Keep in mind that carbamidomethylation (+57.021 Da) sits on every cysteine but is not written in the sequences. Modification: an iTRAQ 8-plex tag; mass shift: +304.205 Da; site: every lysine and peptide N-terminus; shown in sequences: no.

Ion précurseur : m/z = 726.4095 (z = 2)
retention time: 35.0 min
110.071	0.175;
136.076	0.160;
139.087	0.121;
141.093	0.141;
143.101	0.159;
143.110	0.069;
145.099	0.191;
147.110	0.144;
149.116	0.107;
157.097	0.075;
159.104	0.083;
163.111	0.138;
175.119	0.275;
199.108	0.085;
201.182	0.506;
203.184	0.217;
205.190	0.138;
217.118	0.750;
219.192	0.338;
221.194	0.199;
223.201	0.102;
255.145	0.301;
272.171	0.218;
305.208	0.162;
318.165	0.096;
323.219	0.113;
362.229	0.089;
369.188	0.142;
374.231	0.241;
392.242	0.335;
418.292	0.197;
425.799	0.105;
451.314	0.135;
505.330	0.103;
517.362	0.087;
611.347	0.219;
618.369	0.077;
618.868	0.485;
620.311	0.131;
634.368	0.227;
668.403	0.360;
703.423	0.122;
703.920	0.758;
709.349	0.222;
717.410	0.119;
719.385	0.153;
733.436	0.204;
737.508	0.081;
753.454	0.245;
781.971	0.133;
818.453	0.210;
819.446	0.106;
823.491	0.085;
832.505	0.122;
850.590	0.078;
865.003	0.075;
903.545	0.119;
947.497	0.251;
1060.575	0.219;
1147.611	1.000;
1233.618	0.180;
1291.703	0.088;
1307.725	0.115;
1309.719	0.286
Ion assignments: 175.119 y1 +R, 272.171 y2 +P, 620.311 y5 +AYN, 719.385 y6 +V, 818.453 y7 +V, 947.497 y8 +E, 1060.575 y9 +I, 392.242 b1 +S, 505.330 b2 +I, 634.368 b3 +E, 733.436 b4 +V, 832.505 b5 +V, 903.545 b6 +A, 255.145 y2-NH3, 369.188 y3-NH3, 717.410 precursor-H2O^2, 136.076 imm Y
Proposed peptides:
1. SIEVVAYNPR (99%)
Molecular formula: C58[13C]7H106N17[15N]O19
Mass error: -2.9 ppm
Measured neutral mass: 1450.804 Da

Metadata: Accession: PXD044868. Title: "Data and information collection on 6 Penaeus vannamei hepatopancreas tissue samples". Taxon: Penaeus vannamei. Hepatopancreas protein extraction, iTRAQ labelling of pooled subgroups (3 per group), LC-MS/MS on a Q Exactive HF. Sample conditions: material: hepatopancreas; treatment: white spot syndrome virus infection; time: 12 h post infection. Cleavage enzyme: trypsin. Run on Q Exactive HF.